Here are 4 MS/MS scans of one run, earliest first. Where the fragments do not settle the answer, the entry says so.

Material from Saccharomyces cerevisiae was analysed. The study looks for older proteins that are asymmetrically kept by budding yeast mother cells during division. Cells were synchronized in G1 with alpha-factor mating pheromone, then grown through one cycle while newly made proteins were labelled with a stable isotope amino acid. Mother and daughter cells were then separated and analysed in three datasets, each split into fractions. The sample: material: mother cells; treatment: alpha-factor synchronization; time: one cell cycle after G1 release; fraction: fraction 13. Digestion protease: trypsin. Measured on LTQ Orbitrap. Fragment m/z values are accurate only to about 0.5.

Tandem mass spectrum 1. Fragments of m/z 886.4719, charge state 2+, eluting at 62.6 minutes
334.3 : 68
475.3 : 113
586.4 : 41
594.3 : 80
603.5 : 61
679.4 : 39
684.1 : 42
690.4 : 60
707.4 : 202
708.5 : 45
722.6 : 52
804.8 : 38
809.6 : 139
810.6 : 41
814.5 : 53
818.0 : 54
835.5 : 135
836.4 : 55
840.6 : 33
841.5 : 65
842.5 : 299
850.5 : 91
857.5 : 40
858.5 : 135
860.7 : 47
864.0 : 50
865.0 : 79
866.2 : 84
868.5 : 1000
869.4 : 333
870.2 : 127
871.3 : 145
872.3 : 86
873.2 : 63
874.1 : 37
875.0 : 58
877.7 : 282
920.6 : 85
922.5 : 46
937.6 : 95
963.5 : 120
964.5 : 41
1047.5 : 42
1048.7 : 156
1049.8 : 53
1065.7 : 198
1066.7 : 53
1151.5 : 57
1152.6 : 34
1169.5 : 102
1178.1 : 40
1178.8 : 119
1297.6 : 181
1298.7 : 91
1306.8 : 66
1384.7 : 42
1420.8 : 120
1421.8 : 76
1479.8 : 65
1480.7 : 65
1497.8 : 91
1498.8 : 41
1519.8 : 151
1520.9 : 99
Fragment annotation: [(722.6, "y6"), (809.6, "y7"), (937.6, "y8"), (1065.7, "y9"), (1178.8, "y10"), (1306.8, "y11"), (1420.8, "y12"), (1519.8, "y13"), (818.0, "y14++"), (594.3, "b5"), (707.4, "b6"), (835.5, "b7"), (963.5, "b8"), (920.6, "y8-NH3"), (1047.5, "y9-H2O"), (1048.7, "y9-NH3"), (334.3, "b3-H2O"), (690.4, "b6-NH3"), (679.4, "a6"), (877.7, "p-H2O++"), (708.5, "b6 M+1"), (810.6, "y7 M+1"), (836.4, "b7 M+1"), (964.5, "b8 M+1"), (1049.8, "y9-NH3 M+1"), (1066.7, "y9 M+1"), (1421.8, "y12 M+1"), (1520.9, "y13 M+1")]
Proposed sequence: HDVNQIQQSLQSIQK(+6) [99%]
Bond coverage: 9 of 14
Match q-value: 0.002
Protein: Importin beta-like protein KAP122 (KAP122, P32767)
Location: 21-35
Measured neutral mass: 1770.929 Da

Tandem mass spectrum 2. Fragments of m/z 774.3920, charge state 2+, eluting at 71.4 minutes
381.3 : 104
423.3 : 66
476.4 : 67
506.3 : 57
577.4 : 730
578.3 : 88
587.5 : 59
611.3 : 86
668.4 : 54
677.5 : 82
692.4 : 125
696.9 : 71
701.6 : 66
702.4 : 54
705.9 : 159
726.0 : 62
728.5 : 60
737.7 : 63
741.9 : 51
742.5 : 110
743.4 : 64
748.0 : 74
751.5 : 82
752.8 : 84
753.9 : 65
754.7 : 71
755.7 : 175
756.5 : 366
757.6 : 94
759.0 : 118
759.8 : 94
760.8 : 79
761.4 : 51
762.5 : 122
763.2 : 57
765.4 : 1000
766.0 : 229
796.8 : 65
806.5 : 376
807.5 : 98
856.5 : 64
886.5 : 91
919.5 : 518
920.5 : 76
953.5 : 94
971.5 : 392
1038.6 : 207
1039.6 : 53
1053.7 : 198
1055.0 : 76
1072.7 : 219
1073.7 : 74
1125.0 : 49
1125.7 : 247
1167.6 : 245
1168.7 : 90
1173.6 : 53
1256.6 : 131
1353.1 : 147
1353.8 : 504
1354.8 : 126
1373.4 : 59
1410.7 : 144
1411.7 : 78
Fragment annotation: [(381.3, "y3"), (1038.6, "y9"), (1125.7, "y10"), (1256.6, "y11"), (1353.8, "y12"), (677.5, "y12++"), (1410.7, "y13"), (705.9, "y13++"), (423.3, "b4"), (1167.6, "b11"), (668.4, "y12-H2O++"), (696.9, "y13-H2O++"), (765.4, "p-H2O++"), (1039.6, "y9 M+1"), (1168.7, "b11 M+1"), (1354.8, "y12 M+1"), (1411.7, "y13 M+1")]
Proposed sequence: HGPMSLINDAMVTR(+6) [65%]
Measured neutral mass: 1546.769 Da

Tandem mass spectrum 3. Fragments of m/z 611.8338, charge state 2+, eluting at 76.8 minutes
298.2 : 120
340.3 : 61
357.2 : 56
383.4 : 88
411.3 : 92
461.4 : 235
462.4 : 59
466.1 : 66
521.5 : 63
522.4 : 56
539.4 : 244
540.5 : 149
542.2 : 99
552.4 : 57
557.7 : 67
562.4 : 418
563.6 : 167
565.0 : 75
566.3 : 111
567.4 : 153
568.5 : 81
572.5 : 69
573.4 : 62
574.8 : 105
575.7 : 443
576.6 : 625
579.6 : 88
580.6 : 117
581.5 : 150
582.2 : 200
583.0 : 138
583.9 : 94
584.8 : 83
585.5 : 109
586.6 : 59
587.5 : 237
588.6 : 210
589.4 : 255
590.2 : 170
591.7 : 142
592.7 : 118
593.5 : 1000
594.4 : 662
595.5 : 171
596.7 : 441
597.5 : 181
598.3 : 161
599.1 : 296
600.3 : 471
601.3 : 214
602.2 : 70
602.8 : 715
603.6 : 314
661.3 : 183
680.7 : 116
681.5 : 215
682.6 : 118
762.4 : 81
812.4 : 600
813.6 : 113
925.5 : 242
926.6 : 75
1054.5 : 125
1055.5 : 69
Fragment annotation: [(681.5, "y5"), (812.4, "y6"), (925.5, "y7"), (1054.5, "y8"), (576.6, "y9++"), (298.2, "b3"), (411.3, "b4"), (542.2, "b5"), (602.8, "p-H2O++"), (682.6, "y5 M+1"), (813.6, "y6 M+1"), (926.6, "y7 M+1"), (1055.5, "y8 M+1")]
Proposed sequence: APEIMLTWQK(+6) [99%]
Bond coverage: 5 of 9
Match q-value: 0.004
Protein: Mitogen-activated protein kinase HOG1 (HOG1, P32485)
Location: 184-193
Measured neutral mass: 1221.653 Da

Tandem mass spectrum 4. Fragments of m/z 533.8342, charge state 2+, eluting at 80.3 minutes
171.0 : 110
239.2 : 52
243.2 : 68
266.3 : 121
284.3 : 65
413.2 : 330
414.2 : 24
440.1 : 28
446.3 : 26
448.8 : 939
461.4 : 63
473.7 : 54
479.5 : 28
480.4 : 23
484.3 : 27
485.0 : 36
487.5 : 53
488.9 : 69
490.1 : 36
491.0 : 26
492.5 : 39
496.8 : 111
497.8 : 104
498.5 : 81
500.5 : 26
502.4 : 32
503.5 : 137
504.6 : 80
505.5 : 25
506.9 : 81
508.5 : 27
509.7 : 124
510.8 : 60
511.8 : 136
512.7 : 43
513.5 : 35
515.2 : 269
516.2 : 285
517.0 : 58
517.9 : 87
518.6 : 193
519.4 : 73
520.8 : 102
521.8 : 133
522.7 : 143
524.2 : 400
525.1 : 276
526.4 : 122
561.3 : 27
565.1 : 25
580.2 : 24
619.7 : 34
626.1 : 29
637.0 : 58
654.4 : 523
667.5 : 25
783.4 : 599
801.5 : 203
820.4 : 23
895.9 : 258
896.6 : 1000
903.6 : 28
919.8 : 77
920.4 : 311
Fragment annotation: [(266.3, "y2"), (526.4, "y4"), (654.4, "y5"), (783.4, "y6"), (896.6, "y7"), (448.8, "y7++"), (498.5, "y8++"), (171.0, "b2"), (284.3, "b3"), (801.5, "b7"), (413.2, "b4 or y3")]
Proposed sequence: AVIEQIFLK(+6) [99%]
Bond coverage: 6 of 8
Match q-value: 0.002
Protein: Eukaryotic initiation factor 4F subunit p150 (TIF4631, P39935)
Location: 647-655
Measured neutral mass: 1065.654 Da